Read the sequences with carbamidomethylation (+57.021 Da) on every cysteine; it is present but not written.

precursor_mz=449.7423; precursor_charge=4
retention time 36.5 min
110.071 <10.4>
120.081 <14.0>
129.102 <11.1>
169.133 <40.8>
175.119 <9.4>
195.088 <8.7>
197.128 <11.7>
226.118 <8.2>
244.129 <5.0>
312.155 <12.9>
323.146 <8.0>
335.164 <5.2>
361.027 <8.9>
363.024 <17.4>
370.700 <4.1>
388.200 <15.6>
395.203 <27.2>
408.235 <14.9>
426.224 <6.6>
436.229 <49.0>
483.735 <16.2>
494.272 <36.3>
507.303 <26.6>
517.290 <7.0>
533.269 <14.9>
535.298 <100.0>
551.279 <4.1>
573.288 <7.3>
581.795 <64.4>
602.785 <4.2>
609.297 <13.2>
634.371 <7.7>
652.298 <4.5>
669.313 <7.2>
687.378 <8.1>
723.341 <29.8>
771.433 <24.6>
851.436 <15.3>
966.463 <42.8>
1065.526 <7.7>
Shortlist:
- HGAGLVVPVDKNDVGYR (prob. 0.99)
Molecular formula: C79H126N24O24; Theoretical neutral mass: 1794.9377 Da; Share of listed intensity explained: 83%; Bonds covered: 13 of 16; Protein: Histone PARylation factor 1 (HPF1, Q9NWY4); Residues the ladder does not order: H1-G2, A3-G4, G15-Y16
Annotation:
imm(H) 110.071
internal VP-CO 169.133
y1 175.119
b2 195.088
internal VP 197.128
internal DK 244.129
internal PVD 312.155
b4 323.146
y10 3+ 388.200
y3 395.203
a5 408.235
y7 2+ 426.224
b5 436.229
y8 2+ 483.735
y4 494.272
a6 507.303
b6-H2O 517.290
y9 2+ 533.269
b6 535.298
y10-NH3 2+ 573.288
y10 2+ 581.795
y5 609.297
b7 634.371
y6 723.341
y7 851.436
y8 966.463
y9 1065.526

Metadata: This sample is of Homo sapiens origin. Fragmentation = HCD.